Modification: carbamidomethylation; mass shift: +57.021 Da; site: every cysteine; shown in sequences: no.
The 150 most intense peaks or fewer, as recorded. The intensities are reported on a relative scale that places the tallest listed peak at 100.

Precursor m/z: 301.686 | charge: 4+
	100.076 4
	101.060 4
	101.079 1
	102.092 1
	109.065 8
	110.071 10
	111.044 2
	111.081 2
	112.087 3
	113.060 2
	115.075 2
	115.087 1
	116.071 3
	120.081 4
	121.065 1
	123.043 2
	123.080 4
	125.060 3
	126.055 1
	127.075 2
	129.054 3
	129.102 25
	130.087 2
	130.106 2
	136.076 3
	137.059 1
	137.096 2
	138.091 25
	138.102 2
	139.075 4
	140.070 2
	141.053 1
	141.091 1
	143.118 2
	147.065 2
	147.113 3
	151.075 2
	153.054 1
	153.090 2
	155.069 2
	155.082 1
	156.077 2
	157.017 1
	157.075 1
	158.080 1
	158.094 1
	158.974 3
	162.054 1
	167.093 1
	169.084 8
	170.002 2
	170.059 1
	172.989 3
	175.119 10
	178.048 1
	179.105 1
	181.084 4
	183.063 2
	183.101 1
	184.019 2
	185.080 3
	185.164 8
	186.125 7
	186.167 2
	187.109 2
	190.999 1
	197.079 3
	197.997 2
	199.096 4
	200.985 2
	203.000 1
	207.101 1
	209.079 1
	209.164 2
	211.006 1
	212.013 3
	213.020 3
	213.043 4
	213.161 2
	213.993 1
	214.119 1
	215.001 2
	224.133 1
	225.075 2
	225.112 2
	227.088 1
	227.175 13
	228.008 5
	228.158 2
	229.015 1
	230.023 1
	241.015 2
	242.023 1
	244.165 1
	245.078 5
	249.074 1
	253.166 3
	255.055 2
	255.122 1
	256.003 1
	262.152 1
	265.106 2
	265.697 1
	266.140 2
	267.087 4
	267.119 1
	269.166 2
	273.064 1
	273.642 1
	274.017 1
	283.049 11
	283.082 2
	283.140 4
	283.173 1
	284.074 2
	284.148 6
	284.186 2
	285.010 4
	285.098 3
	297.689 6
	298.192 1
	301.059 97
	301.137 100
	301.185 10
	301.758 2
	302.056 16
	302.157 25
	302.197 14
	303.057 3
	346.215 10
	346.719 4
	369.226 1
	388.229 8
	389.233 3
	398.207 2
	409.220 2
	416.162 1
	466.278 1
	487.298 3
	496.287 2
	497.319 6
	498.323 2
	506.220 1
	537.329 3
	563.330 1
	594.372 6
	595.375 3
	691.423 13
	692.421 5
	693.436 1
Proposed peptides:
- LVDGKPPPRPK [0.99]
Intensity explained: 15% | Backbone bonds with an ion: 6 of 10 | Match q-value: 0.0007 | Measured neutral mass: 1202.715 Da | Order taken from the database: L1-V2, D3-K5, P8-R9
Ion assignments:
129.10,y1-18
691.42,y6
346.22,y6^2
185.16,a2
497.32,y4
594.37,y5
297.69,y5^2
692.42,y6 iso1
346.72,y6^2 iso1
595.38,y5 iso1
147.11,y1
112.09,Imm-R-17
130.09,y1-17
498.32,y4 iso1
213.16,b2
496.29,y9^2
186.17,a2 iso1
130.11,y1-18 iso1
244.17,y2
298.19,y5^2 iso1

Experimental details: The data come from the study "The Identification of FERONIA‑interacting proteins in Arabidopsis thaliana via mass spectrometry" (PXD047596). Taxonomy: Arabidopsis thaliana. Digestion: trypsin. Tandem mass spectra were obtained on Q Exactive HF-X by means of HCD fragmentation.